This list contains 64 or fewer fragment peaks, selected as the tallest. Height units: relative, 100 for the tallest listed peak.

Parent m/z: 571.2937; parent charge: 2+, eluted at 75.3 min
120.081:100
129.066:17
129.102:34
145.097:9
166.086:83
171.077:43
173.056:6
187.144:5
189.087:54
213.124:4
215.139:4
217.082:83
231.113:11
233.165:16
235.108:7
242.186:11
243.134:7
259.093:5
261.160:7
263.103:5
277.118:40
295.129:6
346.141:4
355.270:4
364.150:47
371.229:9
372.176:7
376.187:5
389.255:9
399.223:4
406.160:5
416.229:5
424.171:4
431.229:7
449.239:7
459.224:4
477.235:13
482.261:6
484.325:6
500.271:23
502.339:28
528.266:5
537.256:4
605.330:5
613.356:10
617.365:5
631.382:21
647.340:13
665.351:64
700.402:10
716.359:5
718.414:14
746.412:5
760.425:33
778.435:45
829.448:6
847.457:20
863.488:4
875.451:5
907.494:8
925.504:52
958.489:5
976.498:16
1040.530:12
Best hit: TDFIKIEEF (confident, 99%)
Molecular formula: C54H80N10O17
Calculated monoisotopic mass: 1140.5703 Da
Precursor mass error: +2.2 ppm
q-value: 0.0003
Species: Homo sapiens
Measured neutral mass: 1140.573 Da
Identified fragments: 120.08: imm(F), 217.08: b2, 166.09: y1, 665.35: y5, 189.09: a2, 925.50: y7, 364.15: b3, 778.44: y6, 277.12: y2-H2O, 760.43: y6-H2O, 502.34: internal-FIKI, 500.27: internal-KIEE, 847.46: b7, 976.50: b8, 233.17: internal-FI-CO, 718.41: b6, 477.24: b4, 647.34: y5-H2O, 1040.53: y8, 242.19: internal-IK, 700.40: b6-H2O, 389.26: internal-FIK, 371.23: internal-KIE, 907.49: y7-H2O, 243.13: internal-IE, 261.16: internal-FI, 372.18: internal-IEE, 449.24: a4, 235.11: internal-DF-CO, 829.45: b7-H2O, 295.13: y2, 259.09: internal-EE, 958.49: b8-H2O, 263.10: internal-DF, 406.16: y3-H2O, 376.19: internal-DFI, 605.33: b5, 355.27: internal-IKI, 537.26: y4, 215.14: internal-IE-CO, 346.14: b3-H2O, 424.17: y3, 459.22: b4-H2O

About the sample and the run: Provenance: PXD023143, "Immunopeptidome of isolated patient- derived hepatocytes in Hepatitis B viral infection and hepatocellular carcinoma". Biological source: Homo sapiens. Sample conditions: extract: HLA-I bound peptides (immunoprecipitation). No digest: the peptides were measured without adding a protease. The fragmentation method was HCD, and the measurements were made on Orbitrap Fusion Lumos.